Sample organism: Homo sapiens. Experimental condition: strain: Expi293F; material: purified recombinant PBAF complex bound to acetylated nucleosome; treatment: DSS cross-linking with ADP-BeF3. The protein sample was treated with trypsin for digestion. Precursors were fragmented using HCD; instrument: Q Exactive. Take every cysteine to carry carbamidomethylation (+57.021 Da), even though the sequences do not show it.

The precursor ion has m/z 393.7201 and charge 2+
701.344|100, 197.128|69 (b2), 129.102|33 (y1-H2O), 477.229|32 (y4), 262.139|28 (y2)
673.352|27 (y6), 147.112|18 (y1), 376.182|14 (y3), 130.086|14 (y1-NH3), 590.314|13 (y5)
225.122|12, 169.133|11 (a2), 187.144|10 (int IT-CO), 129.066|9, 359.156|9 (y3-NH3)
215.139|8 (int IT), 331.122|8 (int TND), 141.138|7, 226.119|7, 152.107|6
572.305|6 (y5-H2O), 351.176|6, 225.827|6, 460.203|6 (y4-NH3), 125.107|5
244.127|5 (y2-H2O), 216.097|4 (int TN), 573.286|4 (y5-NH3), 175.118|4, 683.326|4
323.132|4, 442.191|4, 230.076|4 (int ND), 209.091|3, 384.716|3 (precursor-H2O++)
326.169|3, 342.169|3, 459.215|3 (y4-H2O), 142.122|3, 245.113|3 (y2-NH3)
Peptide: IT(-h2o)ITNDK
Reliability: 90%
Could also be: none
Precursor mass error: -3.4 ppm | Backbone bonds with an ion: 6 of 6 | Order not fixed by the main ion series: none